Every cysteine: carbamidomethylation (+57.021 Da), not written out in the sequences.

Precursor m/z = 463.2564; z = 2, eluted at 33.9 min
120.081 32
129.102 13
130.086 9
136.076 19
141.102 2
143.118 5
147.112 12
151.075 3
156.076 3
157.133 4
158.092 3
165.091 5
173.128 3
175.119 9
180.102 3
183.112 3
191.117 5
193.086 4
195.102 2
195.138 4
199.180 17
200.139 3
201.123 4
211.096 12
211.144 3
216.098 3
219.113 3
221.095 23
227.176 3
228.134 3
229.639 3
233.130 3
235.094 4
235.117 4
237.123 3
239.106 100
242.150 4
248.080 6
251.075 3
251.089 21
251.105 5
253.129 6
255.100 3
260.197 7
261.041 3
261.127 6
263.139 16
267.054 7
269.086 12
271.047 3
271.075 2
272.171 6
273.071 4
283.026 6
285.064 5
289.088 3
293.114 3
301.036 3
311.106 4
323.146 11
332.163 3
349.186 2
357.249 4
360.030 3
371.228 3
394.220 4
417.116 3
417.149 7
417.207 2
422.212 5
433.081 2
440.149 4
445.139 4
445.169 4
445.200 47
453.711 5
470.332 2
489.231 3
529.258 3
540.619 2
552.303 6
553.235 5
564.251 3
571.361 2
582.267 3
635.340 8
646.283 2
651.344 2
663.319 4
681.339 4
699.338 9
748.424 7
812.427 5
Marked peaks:
136.076 imm. Y
199.180 a2
129.102 y1-18
147.112 y1
130.086 y1-17
699.338 y5
635.340 y5-64
260.197 y2
748.424 y6-64
552.303 y4
812.427 y6
227.176 b2
371.228 y3-18
Proposed peptide: ILM(+15.99)YEIK
Probability: 80%
Measured neutral mass: 924.498 Da

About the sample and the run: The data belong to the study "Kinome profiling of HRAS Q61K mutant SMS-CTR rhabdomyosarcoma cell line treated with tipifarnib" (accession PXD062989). Sample source (organism): Homo sapiens. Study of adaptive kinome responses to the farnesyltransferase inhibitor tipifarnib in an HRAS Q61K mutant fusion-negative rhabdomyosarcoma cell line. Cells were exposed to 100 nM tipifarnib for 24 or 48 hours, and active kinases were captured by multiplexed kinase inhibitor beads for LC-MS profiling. The sample: strain: SMS-CTR; material: rhabdomyosarcoma cell line; genotype: HRAS Q61K mutant; extract: multiplexed kinase inhibitor bead enrichment. Enzyme: trypsin. Peptides were fragmented with HCD and the spectra were recorded on Q Exactive HF.